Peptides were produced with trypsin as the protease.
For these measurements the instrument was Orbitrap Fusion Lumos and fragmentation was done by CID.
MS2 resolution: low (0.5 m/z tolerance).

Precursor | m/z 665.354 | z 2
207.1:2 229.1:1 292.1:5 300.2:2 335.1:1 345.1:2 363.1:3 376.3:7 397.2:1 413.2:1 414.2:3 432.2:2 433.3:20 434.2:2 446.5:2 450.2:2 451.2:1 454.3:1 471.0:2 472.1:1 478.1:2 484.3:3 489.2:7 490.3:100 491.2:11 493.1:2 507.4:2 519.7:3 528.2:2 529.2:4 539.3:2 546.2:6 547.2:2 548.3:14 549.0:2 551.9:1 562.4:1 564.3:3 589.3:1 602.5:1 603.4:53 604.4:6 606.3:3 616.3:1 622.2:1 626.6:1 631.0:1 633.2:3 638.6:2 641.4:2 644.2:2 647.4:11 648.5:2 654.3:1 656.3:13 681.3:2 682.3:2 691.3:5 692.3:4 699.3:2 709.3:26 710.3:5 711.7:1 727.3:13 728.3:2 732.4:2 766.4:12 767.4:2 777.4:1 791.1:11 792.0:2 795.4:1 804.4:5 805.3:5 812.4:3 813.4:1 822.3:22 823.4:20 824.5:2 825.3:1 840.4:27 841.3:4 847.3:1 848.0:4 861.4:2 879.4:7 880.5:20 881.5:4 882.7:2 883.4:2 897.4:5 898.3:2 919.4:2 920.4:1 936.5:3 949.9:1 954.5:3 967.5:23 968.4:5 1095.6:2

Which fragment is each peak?
292.1 (b(3)), 363.1 (b(4)), 376.3 (y(1)), 432.2 (b(5)-H2O), 433.3 (y(2)), 434.2 (y(2)+i), 450.2 (b(5)), 484.3 (y(8)^2), 489.2 (b(6)-H2O), 490.3 (y(3)), 491.2 (y(3)+i), 519.7 (y(9)^2), 546.2 (b(7)-H2O), 547.2 (b(7)-H2O+i), 548.3 (y(10)^2), 564.3 (b(7)), 603.4 (y(4)), 604.4 (y(4)+i), 656.3 (precursor-H2O^2), 699.3 (a(8)), 709.3 (b(8)-H2O), 710.3 (b(8)-H2O+i), 727.3 (b(8)), 728.3 (b(8)+i), 766.4 (y(5)), 767.4 (y(5)+i), 812.4 (a(9)), 822.3 (b(9)-H2O), 823.4 (y(6)), 824.5 (y(6)+i), 840.4 (b(9)), 841.3 (b(9)+i), 879.4 (b(10)-H2O), 880.5 (y(7)), 881.5 (y(7)+i), 897.4 (b(10)), 898.3 (b(10)+i), 936.5 (b(11)-H2O), 954.5 (b(11)), 967.5 (y(8)), 968.4 (y(8)+i), 1095.6 (y(10))

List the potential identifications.
SFGASGGYIGGK[+229.1629]
P(correct): 0.99

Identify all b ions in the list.
b3, b4, b5, b7, b8, b9, b10 and b11.

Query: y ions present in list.
y1, y2, y3, y4, y5, y6, y7, y8, y9 and y10.

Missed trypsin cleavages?
There are none.